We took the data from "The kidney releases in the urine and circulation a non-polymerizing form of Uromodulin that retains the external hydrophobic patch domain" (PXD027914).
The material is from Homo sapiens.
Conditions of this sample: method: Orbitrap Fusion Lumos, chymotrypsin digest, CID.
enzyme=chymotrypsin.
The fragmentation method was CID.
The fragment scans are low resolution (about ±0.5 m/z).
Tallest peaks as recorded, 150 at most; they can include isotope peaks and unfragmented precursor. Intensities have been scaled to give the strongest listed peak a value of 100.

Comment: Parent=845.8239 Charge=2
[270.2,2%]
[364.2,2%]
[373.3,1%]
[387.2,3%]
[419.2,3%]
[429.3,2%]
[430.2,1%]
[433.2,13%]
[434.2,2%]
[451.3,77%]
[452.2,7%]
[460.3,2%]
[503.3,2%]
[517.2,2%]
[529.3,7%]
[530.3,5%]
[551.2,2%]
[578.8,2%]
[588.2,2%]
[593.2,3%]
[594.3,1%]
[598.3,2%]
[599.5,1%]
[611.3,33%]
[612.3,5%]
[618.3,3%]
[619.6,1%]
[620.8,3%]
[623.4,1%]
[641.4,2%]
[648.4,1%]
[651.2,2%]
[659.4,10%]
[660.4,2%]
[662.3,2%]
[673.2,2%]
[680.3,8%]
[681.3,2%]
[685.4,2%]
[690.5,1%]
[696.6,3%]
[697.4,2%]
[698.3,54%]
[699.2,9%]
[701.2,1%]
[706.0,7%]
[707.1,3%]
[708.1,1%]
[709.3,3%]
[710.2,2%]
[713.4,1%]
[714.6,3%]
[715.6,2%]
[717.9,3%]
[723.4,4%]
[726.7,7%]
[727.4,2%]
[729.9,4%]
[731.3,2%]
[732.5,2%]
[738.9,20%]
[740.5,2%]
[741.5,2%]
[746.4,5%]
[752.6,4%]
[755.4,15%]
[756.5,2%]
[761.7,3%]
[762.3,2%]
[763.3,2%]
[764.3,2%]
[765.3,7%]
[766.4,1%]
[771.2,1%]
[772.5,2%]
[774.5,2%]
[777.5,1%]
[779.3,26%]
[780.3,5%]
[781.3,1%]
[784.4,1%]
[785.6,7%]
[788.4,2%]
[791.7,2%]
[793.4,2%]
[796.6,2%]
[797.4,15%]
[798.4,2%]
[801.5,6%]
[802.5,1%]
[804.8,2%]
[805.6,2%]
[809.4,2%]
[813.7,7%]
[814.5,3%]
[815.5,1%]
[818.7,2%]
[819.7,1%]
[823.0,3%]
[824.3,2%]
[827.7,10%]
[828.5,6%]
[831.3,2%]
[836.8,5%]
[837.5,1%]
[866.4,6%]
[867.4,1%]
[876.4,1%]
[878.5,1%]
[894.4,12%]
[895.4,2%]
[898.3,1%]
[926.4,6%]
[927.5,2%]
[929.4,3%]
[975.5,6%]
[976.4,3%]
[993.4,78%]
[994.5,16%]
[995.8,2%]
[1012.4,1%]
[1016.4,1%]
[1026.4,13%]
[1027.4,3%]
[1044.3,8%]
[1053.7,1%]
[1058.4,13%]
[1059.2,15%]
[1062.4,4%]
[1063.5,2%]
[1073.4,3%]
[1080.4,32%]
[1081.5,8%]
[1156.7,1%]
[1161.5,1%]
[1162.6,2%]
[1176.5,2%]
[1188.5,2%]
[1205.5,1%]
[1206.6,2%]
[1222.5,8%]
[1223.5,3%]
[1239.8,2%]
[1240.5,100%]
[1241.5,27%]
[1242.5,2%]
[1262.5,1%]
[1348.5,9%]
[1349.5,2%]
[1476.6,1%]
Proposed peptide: DVKC(cam)DM(ox)EVSC(cam)PDGY - 99%
Calculated monoisotopic mass: 1689.6321 Da | Error: +0.7 ppm | Explained intensity: 66% | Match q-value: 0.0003 | Source protein: Progranulin (GRN, P28799) | Species: Homo sapiens | Observed mass: 1689.633 Da | Termini: one end was not made by the enzyme | Order not shown by the fragments: P11-G13
Peak assignments: 451.3 y4 | 611.3 y5 | 698.3 y6 | 797.4 y7 | 926.4 y8 | 1073.4 y9 | 1188.5 y10 | 1348.5 y11 | 738.9 y12(2+) | 788.4 y13(2+) | 618.3 b5 | 765.3 b6 | 894.4 b7 | 993.4 b8 | 1080.4 b9 | 1240.5 b10 | 755.4 b13(2+) | 433.2 y4-H2O | 593.2 y5-H2O | 680.3 y6-H2O | 975.5 b8-H2O | 1062.4 b9-H2O | 1222.5 b10-H2O | 866.4 a7 | 779.3 y7-H2O or y13-H2O(2+) | 434.2 y4-H2O 13C | 452.2 y4 13C | 594.3 y5-H2O 13C | 612.3 y5 13C | 681.3 y6-H2O 13C | 699.2 y6 13C | 766.4 b6 13C | 798.4 y7 13C | 895.4 b7 13C | 927.5 y8 13C | 994.5 b8 13C | 1081.5 b9 13C | 1241.5 b10 13C | 1349.5 y11 13C